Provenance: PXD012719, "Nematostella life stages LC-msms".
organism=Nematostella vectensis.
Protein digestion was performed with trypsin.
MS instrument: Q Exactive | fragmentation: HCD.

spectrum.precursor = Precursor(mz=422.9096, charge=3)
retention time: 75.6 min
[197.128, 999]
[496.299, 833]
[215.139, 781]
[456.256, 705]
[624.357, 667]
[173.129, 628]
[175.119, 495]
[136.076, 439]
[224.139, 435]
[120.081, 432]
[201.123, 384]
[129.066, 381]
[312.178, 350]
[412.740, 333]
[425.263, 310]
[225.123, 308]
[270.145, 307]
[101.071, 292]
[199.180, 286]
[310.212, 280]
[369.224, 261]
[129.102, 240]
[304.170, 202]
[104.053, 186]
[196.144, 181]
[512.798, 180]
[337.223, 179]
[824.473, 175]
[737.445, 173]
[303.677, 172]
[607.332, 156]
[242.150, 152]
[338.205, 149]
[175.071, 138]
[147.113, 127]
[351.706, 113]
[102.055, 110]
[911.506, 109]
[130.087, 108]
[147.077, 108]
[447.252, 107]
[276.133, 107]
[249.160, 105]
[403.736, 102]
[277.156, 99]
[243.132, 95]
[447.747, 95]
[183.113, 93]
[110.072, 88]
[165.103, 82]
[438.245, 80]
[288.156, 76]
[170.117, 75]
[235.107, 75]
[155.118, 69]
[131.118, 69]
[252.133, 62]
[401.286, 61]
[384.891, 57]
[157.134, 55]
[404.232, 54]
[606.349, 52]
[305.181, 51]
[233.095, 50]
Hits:
* EILSSLQALHR (confident, 99%)
Mods: none; Theoretical neutral mass: 1265.7092 Da; Share of listed intensity explained: 61%; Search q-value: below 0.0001; From protein: Ferritin (NEMVEDRAFT_v1g123261, A7SM22); Protein positions: 97-107; Species: Nematostella vectensis; Neutral mass: 1265.707 Da; Residues the ladder does not order: E1-I2
Peak identities:
[197.128, 999] [unassigned]
[496.299, 833] [y4]
[215.139, 781] [a2]
[456.256, 705] [y8(2+)]
[624.357, 667] [y5]
[173.129, 628] [internal-LS-CO]
[175.119, 495] [y1]
[136.076, 439] [unassigned]
[224.139, 435] [unassigned]
[120.081, 432] [unassigned]
[201.123, 384] [internal-LS]
[129.066, 381] [unassigned]
[312.178, 350] [y2]
[412.740, 333] [y7(2+)]
[425.263, 310] [y3]
[225.123, 308] [b2-H2O]
[270.145, 307] [internal-LSS-H2O]
[101.071, 292] [immonium Q]
[199.180, 286] [unassigned]
[310.212, 280] [unassigned]
[369.224, 261] [y6(2+)]
[129.102, 240] [unassigned]
[304.170, 202] [y5-NH3(2+)]
[104.053, 186] [unassigned]
[196.144, 181] [unassigned]
[512.798, 180] [y9(2+)]
[337.223, 179] [unassigned]
[824.473, 175] [y7]
[737.445, 173] [y6]
[303.677, 172] [unassigned]
[607.332, 156] [y5-NH3]
[242.150, 152] [internal-LQ]
[338.205, 149] [b3-H2O]
[175.071, 138] [internal-SS]
[147.113, 127] [unassigned]
[351.706, 113] [unassigned]
[102.055, 110] [a1]
[911.506, 109] [y8]
[130.087, 108] [unassigned]
[147.077, 108] [internal-SS-CO]
[447.252, 107] [y8-H2O(2+)]
[276.133, 107] [unassigned]
[249.160, 105] [unassigned]
[403.736, 102] [y7-H2O(2+)]
[277.156, 99] [unassigned]
[243.132, 95] [b2]
[447.747, 95] [y8-NH3(2+)]
[183.113, 93] [internal-LS-H2O]
[110.072, 88] [immonium H]
[165.103, 82] [unassigned]
[438.245, 80] [unassigned]
[288.156, 76] [internal-LSS]
[170.117, 75] [unassigned]
[235.107, 75] [unassigned]
[155.118, 69] [unassigned]
[131.118, 69] [unassigned]
[252.133, 62] [unassigned]
[401.286, 61] [unassigned]
[384.891, 57] [unassigned]
[157.134, 55] [unassigned]
[404.232, 54] [y7-NH3(2+)]
[606.349, 52] [unassigned]
[305.181, 51] [unassigned]
[233.095, 50] [unassigned]